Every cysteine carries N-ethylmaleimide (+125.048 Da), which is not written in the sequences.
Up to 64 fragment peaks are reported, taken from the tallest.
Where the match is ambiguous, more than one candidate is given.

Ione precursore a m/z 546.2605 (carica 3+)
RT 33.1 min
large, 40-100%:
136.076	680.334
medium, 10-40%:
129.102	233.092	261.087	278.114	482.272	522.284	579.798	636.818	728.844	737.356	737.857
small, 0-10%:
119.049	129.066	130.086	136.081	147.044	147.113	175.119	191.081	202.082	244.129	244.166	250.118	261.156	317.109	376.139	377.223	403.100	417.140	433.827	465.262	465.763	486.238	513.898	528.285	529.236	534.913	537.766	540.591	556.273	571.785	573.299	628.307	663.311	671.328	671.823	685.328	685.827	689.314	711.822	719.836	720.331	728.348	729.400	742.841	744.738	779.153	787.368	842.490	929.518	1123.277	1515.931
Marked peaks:
m/z 147.113: y(1) +K
m/z 261.156: y(2) +N
m/z 573.299: y(5) +PTN
m/z 729.400: y(6) +R
m/z 842.490: y(7) +L
m/z 929.518: y(8) +S
m/z 465.262: y(8)^2
m/z 522.284: y(9)^2 +N
m/z 579.798: y(10)^2 +D
m/z 636.818: y(11)^2 +N
m/z 680.334: y(12)^2 +S
m/z 737.356: y(13)^2 +N
m/z 278.114: b(2) +YN
m/z 129.102: y(1)-H2O
m/z 130.086: y(1)-NH3
m/z 244.129: y(2)-NH3
m/z 556.273: y(5)-NH3
m/z 628.307: y(11)-NH3^2
m/z 671.328: y(12)-H2O^2
m/z 671.823: y(12)-NH3^2
m/z 728.348: y(13)-H2O^2
m/z 728.844: y(13)-NH3^2
m/z 261.087: b(2)-NH3
m/z 250.118: a(2)
m/z 540.591: parent-NH3^3
m/z 202.082: int(NS)
m/z 317.109: int(SND)
m/z 136.076: immonium Y
m/z 465.763: y(8)^2 isotope
m/z 737.857: y(13)^2 isotope
Peptide call: YNSNDNSLRPTNNK (0.99)
Theoretical neutral mass: 1635.7601 Da
Precursor mass error: -0.3 ppm
Explained intensity: 71%
Cleavages seen: 11 of 13
Protein's organism: Drosophila melanogaster
Precursor neutral mass: 1635.760 Da
Order not fixed by the main ion series: P10-N12

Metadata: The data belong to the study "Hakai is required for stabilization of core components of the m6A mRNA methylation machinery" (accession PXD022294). Sample species: Drosophila melanogaster. The sample: strain: S2R+; material: cells; genotype: control knockdown (lacZ dsRNA). Cleaved with trypsin. The measurements used Q Exactive Plus as the mass spectrometer and HCD for fragmentation.